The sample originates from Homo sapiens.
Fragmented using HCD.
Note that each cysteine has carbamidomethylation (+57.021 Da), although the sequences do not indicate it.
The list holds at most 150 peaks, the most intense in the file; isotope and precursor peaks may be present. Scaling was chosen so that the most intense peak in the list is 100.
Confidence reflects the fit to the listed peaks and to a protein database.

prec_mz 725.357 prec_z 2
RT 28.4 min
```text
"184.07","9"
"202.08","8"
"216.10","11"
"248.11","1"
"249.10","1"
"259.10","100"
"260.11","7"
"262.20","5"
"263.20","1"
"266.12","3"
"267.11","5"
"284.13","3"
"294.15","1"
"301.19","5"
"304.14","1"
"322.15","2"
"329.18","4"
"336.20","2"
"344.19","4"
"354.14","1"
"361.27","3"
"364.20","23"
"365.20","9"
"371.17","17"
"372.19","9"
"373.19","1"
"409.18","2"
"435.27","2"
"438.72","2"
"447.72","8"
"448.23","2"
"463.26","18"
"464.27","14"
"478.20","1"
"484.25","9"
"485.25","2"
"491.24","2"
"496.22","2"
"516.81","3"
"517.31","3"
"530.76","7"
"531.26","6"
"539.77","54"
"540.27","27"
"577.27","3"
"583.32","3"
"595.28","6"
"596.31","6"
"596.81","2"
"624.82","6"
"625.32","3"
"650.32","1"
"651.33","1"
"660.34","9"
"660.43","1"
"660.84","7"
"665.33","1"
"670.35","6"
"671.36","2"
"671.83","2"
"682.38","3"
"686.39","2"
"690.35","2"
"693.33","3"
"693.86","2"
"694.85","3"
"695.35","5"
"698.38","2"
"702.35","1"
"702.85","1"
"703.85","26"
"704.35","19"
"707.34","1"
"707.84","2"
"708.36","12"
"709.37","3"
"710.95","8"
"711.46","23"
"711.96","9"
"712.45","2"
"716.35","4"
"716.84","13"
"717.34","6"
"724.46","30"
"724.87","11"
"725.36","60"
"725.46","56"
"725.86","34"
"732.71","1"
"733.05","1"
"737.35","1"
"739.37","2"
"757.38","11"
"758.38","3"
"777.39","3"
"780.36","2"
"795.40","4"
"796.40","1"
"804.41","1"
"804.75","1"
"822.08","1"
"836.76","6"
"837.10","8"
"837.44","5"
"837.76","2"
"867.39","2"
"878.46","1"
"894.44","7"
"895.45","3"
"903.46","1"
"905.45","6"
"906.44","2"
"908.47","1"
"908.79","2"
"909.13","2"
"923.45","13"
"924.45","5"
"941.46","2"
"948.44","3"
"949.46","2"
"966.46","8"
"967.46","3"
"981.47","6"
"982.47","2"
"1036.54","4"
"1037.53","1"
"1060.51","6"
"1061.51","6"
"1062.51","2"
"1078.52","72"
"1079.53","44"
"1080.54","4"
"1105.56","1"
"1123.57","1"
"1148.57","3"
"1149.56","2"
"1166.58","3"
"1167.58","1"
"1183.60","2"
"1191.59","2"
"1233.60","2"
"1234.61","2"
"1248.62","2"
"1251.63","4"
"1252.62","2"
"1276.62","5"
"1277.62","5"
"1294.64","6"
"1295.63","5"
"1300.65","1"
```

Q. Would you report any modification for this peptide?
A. Yes. To report: carbamylation on the N-terminus.

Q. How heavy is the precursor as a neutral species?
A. A neutral mass of 1448.699 Da follows from (m/z − 1.00728) × 2.

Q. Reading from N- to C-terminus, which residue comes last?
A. H = histidine.

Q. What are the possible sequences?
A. [+43.0058]-SAGLPSHSSVISQH (99%)

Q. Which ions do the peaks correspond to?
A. 184.07 [b2-H2O], 202.08 [b2], 216.10 [internal SQ], 259.10 [b3], 260.11 [b3 iso1], 266.12 [y2-H2O], 267.11 [y2-NH3], 284.13 [y2], 304.14 [internal PSH-H2O], 322.15 [internal PSH], 329.18 [internal ISQ], 344.19 [a4], 354.14 [y3-NH3], 371.17 [y3], 372.19 [b4], 373.19 [b4 iso1], 409.18 [internal PSHS], 438.72 [y8-H2O++], 447.72 [y8++], 448.23 [y8++ iso1], 484.25 [y4], 485.25 [y4 iso1], 491.24 [y9++], 530.76 [y10-H2O++], 531.26 [y10-H2O++ iso1], 539.77 [y10++], 540.27 [y10++ iso1], 583.32 [y5], 595.28 [internal PSHSSV], 596.31 [y11++], 596.81 [y11++ iso1], 624.82 [y12++], 625.32 [y12++ iso1], 660.34 [y13++], 660.84 [y13++ iso1], 670.35 [y6], 671.36 [y6 iso1], 693.33 [b7], 716.35 [p-H2O++], 716.84 [p-NH3++], 717.34 [p-NH3++ iso1], 725.36 [p++], 725.86 [p++ iso1], 739.37 [y7-H2O], 757.38 [y7], 758.38 [y7 iso1], 780.36 [b8], 867.39 [b9], 894.44 [y8], 895.45 [y8 iso1], 948.44 [b10-H2O], 966.46 [b10], 967.46 [b10 iso1], 981.47 [y9], 982.47 [y9 iso1], 1060.51 [y10-H2O], 1061.51 [y10-H2O iso1], 1062.51 [y10-H2O iso2], 1078.52 [y10], 1079.53 [y10 iso1], 1080.54 [y10 iso2], 1148.57 [b12-H2O], 1166.58 [b12], 1167.58 [b12 iso1], 1248.62 [y12], 1276.62 [b13-H2O], 1277.62 [b13-H2O iso1], 1294.64 [b13], 1295.63 [b13 iso1]

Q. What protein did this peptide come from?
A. Alpha-ketoglutarate dehydrogenase component 4 (KGD4, P82909), residues 42 to 55.